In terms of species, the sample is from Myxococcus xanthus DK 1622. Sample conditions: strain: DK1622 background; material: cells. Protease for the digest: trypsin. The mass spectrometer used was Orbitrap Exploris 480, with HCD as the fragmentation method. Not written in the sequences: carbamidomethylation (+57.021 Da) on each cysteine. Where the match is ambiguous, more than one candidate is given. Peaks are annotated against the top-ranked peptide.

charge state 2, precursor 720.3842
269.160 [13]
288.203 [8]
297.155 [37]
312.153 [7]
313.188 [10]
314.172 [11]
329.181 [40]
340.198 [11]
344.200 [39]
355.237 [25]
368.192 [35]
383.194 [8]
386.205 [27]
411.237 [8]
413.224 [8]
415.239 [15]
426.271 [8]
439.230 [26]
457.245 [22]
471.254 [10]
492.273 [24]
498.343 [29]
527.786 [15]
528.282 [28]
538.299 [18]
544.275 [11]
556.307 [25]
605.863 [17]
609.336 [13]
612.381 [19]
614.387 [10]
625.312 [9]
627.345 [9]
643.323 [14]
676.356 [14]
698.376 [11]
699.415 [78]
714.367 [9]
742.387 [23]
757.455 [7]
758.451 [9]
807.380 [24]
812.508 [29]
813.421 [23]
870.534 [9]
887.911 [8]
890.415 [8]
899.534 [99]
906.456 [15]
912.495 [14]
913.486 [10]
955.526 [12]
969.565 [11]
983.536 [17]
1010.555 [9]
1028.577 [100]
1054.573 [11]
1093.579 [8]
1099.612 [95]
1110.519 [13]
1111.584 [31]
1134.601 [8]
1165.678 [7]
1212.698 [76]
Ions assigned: 329.181 y4, 386.205 y5 +G, 457.245 y6 +A, 528.282 y7 +A, 627.345 y8 +V, 698.376 y9 +A, 1010.555 y13, 643.323 b7, 742.387 b8 +V, 813.421 b9 +A, 912.495 b10 +V, 983.536 b11 +A, 1054.573 b12 +A, 1111.584 b13 +G, 625.312 b7-H2O, 1093.579 b13-H2O, 297.155 int. AAGP, 313.188 int. AAAV
Hits:
- WGVSAAAVAVAAGPAAA	confident, 99%
PTMs: none; Precursor error: -2.1 ppm; Explained intensity: 25%; Organism: Myxococcus xanthus; Cleavage: one end was not made by the enzyme